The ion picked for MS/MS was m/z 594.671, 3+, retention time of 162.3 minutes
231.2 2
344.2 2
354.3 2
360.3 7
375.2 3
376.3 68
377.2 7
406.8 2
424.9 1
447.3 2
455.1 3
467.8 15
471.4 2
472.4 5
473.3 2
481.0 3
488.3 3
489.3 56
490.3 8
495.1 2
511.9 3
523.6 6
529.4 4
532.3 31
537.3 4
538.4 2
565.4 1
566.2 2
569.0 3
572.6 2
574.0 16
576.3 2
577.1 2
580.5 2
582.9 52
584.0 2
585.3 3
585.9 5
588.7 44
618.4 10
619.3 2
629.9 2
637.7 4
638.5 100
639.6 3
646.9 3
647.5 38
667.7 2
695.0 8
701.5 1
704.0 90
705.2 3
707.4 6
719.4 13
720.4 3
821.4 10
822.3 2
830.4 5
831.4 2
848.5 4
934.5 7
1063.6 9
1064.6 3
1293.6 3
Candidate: [TMT6plex]-SGYGLNLETELK[TMT6plex]
P(correct): 0.99
Other contenders: none in contention
Bonds covered: 8 of 11
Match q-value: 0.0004
Neutral mass: 1780.991 Da
Interpreted peaks:
360.3  y4++
376.3  y1+
377.2  y1+ 13C
467.8  b7++
489.3  y2+
490.3  y2+ 13C
529.4  y7-H2O++
532.3  b8++
537.3  b3+
538.4  b3+ 13C
574.0  b9-H2O++
582.9  b9++
585.9  y8-H2O++
588.7  precursor-H2O+++
618.4  y3+
619.3  y3+ 13C
638.5  b10-H2O++
647.5  b10++
695.0  b11-H2O++
704.0  b11++
707.4  b5+
719.4  y4+
720.4  y4+ 13C
821.4  b6+
822.3  b6+ 13C
830.4  y5-H2O+
831.4  y5-H2O+ 13C
848.5  y5+
934.5  b7+
1063.6  b8+
1064.6  b8+ 13C
1293.6  b10+

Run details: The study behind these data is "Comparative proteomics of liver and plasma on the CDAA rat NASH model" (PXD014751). The sample was sourced from Rattus norvegicus. The protein sample was treated with trypsin for digestion. Instrument: Orbitrap Fusion Lumos; fragmentation: CID. Fragment m/z values are accurate only to about 0.5.